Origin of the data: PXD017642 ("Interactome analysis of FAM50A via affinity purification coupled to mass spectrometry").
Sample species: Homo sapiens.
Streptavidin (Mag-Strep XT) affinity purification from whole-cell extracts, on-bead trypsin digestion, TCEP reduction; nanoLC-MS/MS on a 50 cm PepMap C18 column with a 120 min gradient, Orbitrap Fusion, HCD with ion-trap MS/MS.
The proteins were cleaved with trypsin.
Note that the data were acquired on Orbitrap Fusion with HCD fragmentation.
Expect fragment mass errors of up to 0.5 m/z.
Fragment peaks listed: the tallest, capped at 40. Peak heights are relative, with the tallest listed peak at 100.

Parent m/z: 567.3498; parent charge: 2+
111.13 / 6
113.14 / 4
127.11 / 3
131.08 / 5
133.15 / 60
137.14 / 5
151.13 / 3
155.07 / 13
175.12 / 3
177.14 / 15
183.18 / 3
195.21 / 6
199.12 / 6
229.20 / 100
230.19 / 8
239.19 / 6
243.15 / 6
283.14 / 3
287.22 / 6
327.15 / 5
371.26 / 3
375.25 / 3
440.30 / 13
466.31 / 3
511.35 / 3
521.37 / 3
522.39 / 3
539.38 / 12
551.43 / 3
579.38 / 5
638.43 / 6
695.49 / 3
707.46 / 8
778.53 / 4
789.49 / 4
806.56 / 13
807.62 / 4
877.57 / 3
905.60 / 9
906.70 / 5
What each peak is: 229.20 y2 +PL | 155.07 b2 +GP | 466.31 b5 +LPT | 579.38 b6 +L | 707.46 b7 +Q | 806.56 b8 +V | 905.60 b9 +V | 137.14 b2-H2O | 789.49 b8-NH3 | 127.11 a2 | 551.43 a6 | 778.53 a8 | 877.57 a9 | 807.62 b8 iso1 | 906.70 b9 iso1
Top candidate: GPLPTLQVVPL - near certain, 99%
PTMs: none | Error: -0.5 ppm | Bonds covered: 6 of 10 | Protein: E3 ubiquitin ligase TRAF3IP2 (TRAF3IP2, O43734) | Species: Homo sapiens | Neutral mass: 1132.685 Da